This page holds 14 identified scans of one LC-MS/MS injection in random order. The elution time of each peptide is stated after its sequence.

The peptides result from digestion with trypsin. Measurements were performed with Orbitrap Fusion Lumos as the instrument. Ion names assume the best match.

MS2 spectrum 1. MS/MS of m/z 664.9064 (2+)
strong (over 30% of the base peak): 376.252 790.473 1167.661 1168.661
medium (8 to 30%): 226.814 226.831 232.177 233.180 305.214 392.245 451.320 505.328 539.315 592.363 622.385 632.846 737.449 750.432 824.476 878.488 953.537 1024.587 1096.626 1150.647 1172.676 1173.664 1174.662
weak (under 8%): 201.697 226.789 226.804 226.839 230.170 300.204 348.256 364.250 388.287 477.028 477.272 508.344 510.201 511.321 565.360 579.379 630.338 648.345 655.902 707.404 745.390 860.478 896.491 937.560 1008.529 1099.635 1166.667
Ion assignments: whole tag 305.21, a(1) 364.25, b(1) 392.25, y(1) 451.32, b(2) 505.33, y(2) 579.38, b(3) 592.36, precursor-18^2 655.90, y(4) 737.45, b(5) 750.43, y(5) 824.48, b(6)-18 860.48, b(6) 878.49, y(6) 937.56
Assignment: [TMTpro]-SLSASQK[TMTpro] (secure, 98%)
RT (min): 41.3

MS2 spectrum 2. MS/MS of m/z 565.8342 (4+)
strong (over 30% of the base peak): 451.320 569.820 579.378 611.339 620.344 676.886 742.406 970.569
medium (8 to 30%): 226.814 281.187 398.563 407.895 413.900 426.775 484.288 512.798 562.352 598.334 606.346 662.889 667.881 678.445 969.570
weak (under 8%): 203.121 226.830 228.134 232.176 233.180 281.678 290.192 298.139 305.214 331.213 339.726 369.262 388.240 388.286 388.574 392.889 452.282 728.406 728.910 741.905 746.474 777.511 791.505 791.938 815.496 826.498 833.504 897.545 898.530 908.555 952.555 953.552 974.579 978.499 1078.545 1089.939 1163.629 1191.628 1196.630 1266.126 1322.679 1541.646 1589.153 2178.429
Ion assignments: int. VQ 228.13, y(2)-17^2 281.68, y(2)^2 290.19, whole tag 305.21, y(3)-17^2 331.21, y(3)^2 339.73, b(1)^2 369.26, b(2)^2 426.78, y(1) 451.32, b(3)^2 484.29, b(4)^2 512.80, y(2)-17 562.35, b(5)^2 569.82, y(2) 579.38, b(6)-18^2 611.34, b(6)^2 620.34, b(7)-18^2 667.88, b(7)^2 676.89, y(3) 678.45, b(8)^2 742.41, y(4) 777.51, b(9)^2 791.94, y(5) 908.56
Assignment: [TMTpro]-K[TMTpro]DDGNTIMVVQK[TMTpro] (secure, 99%)
RT (min): 58.5

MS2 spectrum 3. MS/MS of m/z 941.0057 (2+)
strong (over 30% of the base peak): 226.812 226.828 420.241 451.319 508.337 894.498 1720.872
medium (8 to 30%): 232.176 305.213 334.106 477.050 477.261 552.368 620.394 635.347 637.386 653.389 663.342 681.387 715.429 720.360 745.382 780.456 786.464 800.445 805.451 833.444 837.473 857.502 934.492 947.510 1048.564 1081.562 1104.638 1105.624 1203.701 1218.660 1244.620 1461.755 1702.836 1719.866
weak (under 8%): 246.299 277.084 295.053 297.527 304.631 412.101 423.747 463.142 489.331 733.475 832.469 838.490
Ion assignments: whole tag 305.21, b(1) 420.24, y(1) 451.32, b(2) 477.26, y(2) 508.34, a(3) 635.35, y(3) 637.39, b(3) 663.34, b(4) 720.36, y(4) 800.45, a(5) 805.45, b(5) 833.44, b(6) 934.49, y(5) 947.51, y(6) 1048.56, b(7) 1081.56, y(8) 1218.66, b(8) 1244.62, y(10) 1461.76
Assignment: [TMTpro]-DGWGITFYEGK[TMTpro] (secure, 99%)
RT (min): 81.0

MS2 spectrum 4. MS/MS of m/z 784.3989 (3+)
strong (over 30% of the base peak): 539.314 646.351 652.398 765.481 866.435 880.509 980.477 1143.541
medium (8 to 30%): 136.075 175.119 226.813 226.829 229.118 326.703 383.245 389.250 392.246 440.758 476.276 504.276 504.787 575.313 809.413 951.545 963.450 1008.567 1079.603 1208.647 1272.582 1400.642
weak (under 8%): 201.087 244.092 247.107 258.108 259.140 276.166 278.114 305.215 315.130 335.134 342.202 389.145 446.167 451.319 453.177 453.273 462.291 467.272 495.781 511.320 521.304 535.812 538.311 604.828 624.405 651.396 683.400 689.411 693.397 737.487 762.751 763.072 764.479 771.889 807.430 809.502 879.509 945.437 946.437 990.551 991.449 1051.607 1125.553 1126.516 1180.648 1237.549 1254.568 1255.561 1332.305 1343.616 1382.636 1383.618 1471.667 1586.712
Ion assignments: imm(Y) 136.08, y(1) 175.12, int. AE 201.09, int. LD 229.12, int. DAG 244.09, int. GAE 258.11, y(2)-17 259.14, y(2) 276.17, int. YN 278.11, whole tag 305.22, int. DAGA 315.13, int. YNG 335.13, int. LLD 342.20, y(3) 389.25, b(1) 392.25, y(4) 504.28, a(2) 511.32, b(2)-18 521.30, b(2) 539.31, y(5) 575.31, a(3) 624.41, y(6) 646.35, b(3) 652.40, a(4) 737.49, b(4) 765.48, y(7) 809.41, y(8) 866.44, b(5) 880.51, b(6) 951.55, y(9)-17 963.45, y(9) 980.48, b(7)-18 990.55, b(7) 1008.57, a(8) 1051.61, b(8) 1079.60, y(10)-17 1126.52, y(10) 1143.54, a(9) 1180.65, b(9) 1208.65, y(11)-18 1254.57, y(11)-17 1255.56, y(11) 1272.58, y(12) 1343.62, y(13)-18 1382.64, y(13)-17 1383.62, y(13) 1400.64, y(14) 1471.67, y(15) 1586.71
Assignment: [TMTpro]-SFLLDAGAEYNGYAADLTR (secure, 99%)
RT (min): 84.2

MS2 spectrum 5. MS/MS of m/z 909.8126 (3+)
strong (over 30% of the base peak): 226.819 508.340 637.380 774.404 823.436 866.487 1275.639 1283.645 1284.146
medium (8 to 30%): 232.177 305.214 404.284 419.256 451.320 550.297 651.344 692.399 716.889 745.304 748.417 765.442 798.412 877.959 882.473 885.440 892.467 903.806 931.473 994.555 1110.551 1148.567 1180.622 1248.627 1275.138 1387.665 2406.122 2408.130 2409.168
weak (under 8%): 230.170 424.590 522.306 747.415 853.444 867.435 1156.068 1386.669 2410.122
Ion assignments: whole tag 305.21, b(1) 419.26, y(1) 451.32, y(2) 508.34, a(2) 522.31, b(2) 550.30, y(3) 637.38, b(3) 651.34, b(7)^2 716.89, y(4)-17 748.42, y(4) 765.44, b(8)^2 774.40, b(4) 798.41, y(5) 866.49, b(9)^2 867.44, b(5) 885.44, precursor-18^3 903.81, b(10)^2 931.47, y(6) 994.56, b(13)^2 1110.55, y(7) 1180.62
Assignment: [TMTpro]-NMTFSK[TMTpro]DDWQTQEGK[TMTpro] (secure, 99%)
RT (min): 62.8

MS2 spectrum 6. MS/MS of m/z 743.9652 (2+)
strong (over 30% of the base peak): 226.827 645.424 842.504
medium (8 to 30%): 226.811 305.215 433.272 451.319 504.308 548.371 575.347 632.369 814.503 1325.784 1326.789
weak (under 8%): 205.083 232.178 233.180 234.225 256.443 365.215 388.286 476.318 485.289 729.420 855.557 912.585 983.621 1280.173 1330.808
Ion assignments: whole tag 305.22, int. GPLP 365.22, b(1) 433.27, y(1) 451.32, a(2) 476.32, b(2) 504.31, y(2) 548.37, b(3) 575.35, b(4) 632.37, y(3) 645.42, b(5) 729.42, b(6) 842.50, y(5) 855.56, y(6) 912.59, y(7) 983.62
Assignment: [TMTpro]-QAAGPLPPK[TMTpro] (secure, 99%)
RT (min): 51.5

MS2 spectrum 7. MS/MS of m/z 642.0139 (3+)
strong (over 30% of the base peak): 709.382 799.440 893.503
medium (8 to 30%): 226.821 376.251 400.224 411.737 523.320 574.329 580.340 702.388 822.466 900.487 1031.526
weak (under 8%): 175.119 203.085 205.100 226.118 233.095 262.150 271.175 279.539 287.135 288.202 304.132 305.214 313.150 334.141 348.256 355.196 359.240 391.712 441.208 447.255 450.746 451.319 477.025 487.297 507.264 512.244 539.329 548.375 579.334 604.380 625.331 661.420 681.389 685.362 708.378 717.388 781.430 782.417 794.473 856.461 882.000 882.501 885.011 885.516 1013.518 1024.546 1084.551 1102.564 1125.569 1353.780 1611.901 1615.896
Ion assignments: y(1) 175.12, int. AM 203.09, int. MT-28 205.10, int. PQ 226.12, int. MT 233.10, y(2)-17 271.18, int. SQA 287.14, y(2) 288.20, int. AMT 304.13, whole tag 305.21, int. PQS 313.15, int. FGE 334.14, a(1) 348.26, y(3) 359.24, b(1) 376.25, y(7)-17^2 391.71, y(7)^2 400.22, int. PQSQ 441.21, y(8)^2 450.75, y(4) 487.30, y(9)-18^2 507.26, int. PQSQA 512.24, b(2) 523.32, y(5) 574.33, b(3) 580.34, int. PQSQAL 625.33, a(4) 681.39, y(6)-17 685.36, y(6) 702.39, b(4) 709.38, y(7)-18 781.43, y(7)-17 782.42, a(5) 794.47, y(7) 799.44, b(5) 822.47, b(6) 893.50, y(8) 900.49, y(9)-18 1013.52, b(7) 1024.55, y(9) 1031.53, y(10)-18 1084.55, y(10) 1102.56
Assignment: [TMTpro]-AFGELAMTPQSQALR (secure, 99%)
RT (min): 72.8

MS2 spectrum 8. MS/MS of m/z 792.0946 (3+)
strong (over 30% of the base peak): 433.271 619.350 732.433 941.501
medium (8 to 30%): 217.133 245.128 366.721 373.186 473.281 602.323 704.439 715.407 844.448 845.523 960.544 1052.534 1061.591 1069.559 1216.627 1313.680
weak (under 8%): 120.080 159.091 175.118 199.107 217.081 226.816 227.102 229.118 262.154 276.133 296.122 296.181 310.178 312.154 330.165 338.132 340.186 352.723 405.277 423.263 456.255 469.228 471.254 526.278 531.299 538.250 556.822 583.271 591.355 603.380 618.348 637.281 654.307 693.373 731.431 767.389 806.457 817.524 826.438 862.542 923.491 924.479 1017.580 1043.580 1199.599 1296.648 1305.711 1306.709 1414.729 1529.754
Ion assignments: imm(F) 120.08, imm(W) 159.09, y(1) 175.12, int. TP 199.11, int. DT 217.08, int. PF-28 217.13, int. PE 227.10, int. ID 229.12, int. PF 245.13, int. FQ 276.13, int. IDT-18 312.15, int. IDT 330.17, int. PEL 340.19, int. PFQ 373.19, a(1) 405.28, b(1) 433.27, y(4)-17 456.26, int. PELE 469.23, y(8)^2 471.25, y(4) 473.28, y(9)-18^2 526.28, int. PELEN 583.27, a(2) 591.36, y(5) 602.32, b(2) 619.35, int. PELENA 654.31, a(3) 704.44, y(6) 715.41, b(3) 732.43, a(4) 817.52, y(7)-18 826.44, y(7) 844.45, b(4) 845.52, y(8)-18 923.49, y(8)-17 924.48, y(8) 941.50, b(5) 960.54, b(6)-18 1043.58, y(9)-17 1052.53, b(6) 1061.59, y(9) 1069.56, y(10)-17 1199.60, y(10) 1216.63, y(11)-17 1296.65, b(8) 1305.71, b(8) 13C 1306.71, y(11) 1313.68, y(12) 1414.73, y(13) 1529.75
Assignment: [TMTpro]-QWIIDTPFQPELENAIR (secure, 99%)
RT (min): 89.0

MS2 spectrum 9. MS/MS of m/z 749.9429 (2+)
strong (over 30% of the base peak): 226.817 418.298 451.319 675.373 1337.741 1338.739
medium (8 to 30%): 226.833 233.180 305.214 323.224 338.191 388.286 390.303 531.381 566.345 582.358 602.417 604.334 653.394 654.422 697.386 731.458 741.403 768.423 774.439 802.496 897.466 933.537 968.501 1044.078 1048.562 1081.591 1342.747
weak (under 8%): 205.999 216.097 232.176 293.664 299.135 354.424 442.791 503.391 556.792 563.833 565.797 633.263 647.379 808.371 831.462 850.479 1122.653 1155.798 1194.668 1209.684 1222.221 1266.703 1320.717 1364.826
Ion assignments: whole tag 305.21, a(1) 390.30, b(1) 418.30, y(1) 451.32, a(2) 503.39, b(2) 531.38, y(2) 566.35, b(3) 602.42, y(3) 697.39, b(4) 731.46, y(4) 768.42, b(5) 802.50, y(5) 897.47, b(6) 933.54, y(6) 968.50, b(7) 1048.56, y(7) 1081.59
Assignment: [TMTpro]-LIAEAMDK[TMTpro] (secure, 99%)
Further peaks fit a co-eluting peptide: [TMTpro]-NGQAVGTNTIGSSEAC[Carbamidomethyl]MLGGMAMK[TMTpro]/4 at m/z 749.12, with y(2) 582.36, b(3) 604.33, y(3) 653.39, b(4) 675.37, b(5) 774.44, b(6) 831.46
RT (min): 74.3

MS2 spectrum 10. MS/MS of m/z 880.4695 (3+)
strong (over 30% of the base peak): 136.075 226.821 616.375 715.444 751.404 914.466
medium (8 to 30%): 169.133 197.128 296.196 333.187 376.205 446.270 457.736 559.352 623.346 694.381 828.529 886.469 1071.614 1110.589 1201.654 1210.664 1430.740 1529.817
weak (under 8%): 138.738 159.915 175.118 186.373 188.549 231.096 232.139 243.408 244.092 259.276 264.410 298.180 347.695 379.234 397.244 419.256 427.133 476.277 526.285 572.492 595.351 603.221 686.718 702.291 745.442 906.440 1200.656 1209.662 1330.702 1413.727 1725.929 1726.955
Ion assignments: imm(Y) 136.08, int. PV-28 169.13, y(1) 175.12, int. PV 197.13, int. TE 231.10, y(2) 232.14, int. EN 244.09, int. PVV 296.20, y(3) 333.19, int. PVVT 397.24, b(1) 419.26, y(4) 446.27, b(2) 476.28, int. PVVTE 526.29, y(5) 559.35, a(3) 595.35, y(6) 616.38, b(3) 623.35, b(4) 694.38, y(7) 715.44, b(5) 751.40, y(8) 828.53, a(6) 886.47, b(6) 914.47, y(10) 1071.61, b(8) 1110.59, y(11) 1200.66, b(9) 1209.66, y(13)-17 1413.73, y(13) 1430.74, y(14) 1529.82, y(16) 1725.93
Assignment: [TMTpro]-NGFAGYPVVTEENELVGIITGR (secure, 99%)
RT (min): 92.0

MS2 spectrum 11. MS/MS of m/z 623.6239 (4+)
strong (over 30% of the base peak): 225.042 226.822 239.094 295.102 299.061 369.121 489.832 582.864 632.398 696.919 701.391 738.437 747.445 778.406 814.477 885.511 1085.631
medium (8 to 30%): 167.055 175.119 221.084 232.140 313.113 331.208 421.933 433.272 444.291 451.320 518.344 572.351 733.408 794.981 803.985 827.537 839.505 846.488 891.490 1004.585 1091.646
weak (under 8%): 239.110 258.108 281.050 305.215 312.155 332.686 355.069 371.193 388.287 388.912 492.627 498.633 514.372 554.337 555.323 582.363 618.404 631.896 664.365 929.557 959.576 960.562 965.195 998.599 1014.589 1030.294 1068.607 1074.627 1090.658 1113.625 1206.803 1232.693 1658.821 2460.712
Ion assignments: y(1) 175.12, y(2) 232.14, int. EQ 258.11, whole tag 305.22, y(3) 331.21, int. LEQ 371.19, b(1) 433.27, y(4) 444.29, b(3)^2 489.83, b(4)^2 518.34, y(5)-17 555.32, y(5) 572.35, b(5)^2 582.86, b(6)^2 632.40, b(7)^2 696.92, y(6) 701.39, b(8)-18^2 738.44, b(8)^2 747.45, b(9)-18^2 794.98, b(9)^2 803.99, y(7) 814.48, b(10)^2 839.51, y(8) 885.51, b(12)^2 960.56, y(9) 998.60
Assignment: [TMTpro]-QIK[TMTpro]GEVETIALEQLVGR (secure, 99%)
RT (min): 85.0

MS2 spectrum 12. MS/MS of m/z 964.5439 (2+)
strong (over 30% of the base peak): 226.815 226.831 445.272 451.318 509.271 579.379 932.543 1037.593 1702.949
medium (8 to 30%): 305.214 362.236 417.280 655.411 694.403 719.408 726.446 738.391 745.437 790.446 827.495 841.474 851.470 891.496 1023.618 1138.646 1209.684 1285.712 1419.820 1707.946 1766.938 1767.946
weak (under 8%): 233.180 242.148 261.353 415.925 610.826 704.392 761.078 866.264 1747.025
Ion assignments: whole tag 305.21, b(1) 362.24, b(2)-64 445.27, y(1) 451.32, b(2) 509.27, y(3) 579.38, b(4)-64 655.41, y(4) 694.40, b(4) 719.41, b(5)-64 726.45, b(5) 790.45, b(6)-64 827.50, y(5) 841.47, b(6) 891.50, precursor-64^2 932.54, b(8)-64 1023.62, y(7) 1037.59, y(8) 1138.65, y(9) 1209.68, b(10)-64 1285.71, y(11) 1419.82
Assignment: [TMTpro]-GM[Oxidation]PIATPVFDGAK[TMTpro] (secure, 99%)
RT (min): 67.5

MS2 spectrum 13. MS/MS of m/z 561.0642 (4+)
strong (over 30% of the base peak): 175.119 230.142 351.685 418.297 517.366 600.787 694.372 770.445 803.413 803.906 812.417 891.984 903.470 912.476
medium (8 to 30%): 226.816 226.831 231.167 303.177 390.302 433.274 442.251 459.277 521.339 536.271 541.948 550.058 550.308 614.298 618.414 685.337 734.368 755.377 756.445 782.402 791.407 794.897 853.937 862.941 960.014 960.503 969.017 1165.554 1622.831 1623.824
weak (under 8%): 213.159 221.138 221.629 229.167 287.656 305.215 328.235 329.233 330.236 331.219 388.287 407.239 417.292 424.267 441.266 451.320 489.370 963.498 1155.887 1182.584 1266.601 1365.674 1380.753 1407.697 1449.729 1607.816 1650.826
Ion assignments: y(1) 175.12, y(3)-17^2 221.63, y(3)^2 230.14, y(4)^2 287.66, whole tag 305.22, y(2) 331.22, y(6)^2 351.69, a(1) 390.30, b(1) 418.30, int. PGIR 424.27, y(3)-18 441.27, y(3)-17 442.25, y(3) 459.28, a(2) 489.37, b(2) 517.37, b(7)^2 521.34, y(15)^3 541.95, y(11)^2 600.79, y(5)-17 614.30, b(3) 618.41, y(6)-17 685.34, y(14)-17^2 755.38, b(12)^2 770.45, y(15)-18^2 803.41, y(15)-17^2 803.91, y(15)^2 812.42, y(16)-18^2 853.94, y(16)^2 862.94, b(15)^2 891.98, y(17)-18^2 903.47, y(17)^2 912.48, y(15) 1623.82
Assignment: [TMTpro]-LVTPGIRPQGSEAGDQRR (secure, 99%)
RT (min): 46.5

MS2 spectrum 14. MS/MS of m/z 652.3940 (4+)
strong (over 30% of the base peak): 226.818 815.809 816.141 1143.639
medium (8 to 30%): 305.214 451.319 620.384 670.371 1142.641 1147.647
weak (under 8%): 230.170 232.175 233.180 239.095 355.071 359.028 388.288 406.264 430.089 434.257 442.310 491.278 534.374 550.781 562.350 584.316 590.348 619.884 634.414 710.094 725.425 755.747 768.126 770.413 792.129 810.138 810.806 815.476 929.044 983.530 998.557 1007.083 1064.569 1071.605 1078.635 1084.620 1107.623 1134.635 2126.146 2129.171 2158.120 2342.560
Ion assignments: whole tag 305.21, a(1) 406.26, b(1) 434.26, y(2)^2 442.31, y(1) 451.32, b(2) 491.28, y(4)^2 534.37, a(3) 562.35, b(3) 590.35, y(6)^2 634.41, b(7)^2 670.37, b(9)^2 770.41
Assignment: [TMTpro]-EGVSK[TMTpro]DDAEALK[TMTpro]K[TMTpro] (secure, 99%)
RT (min): 52.6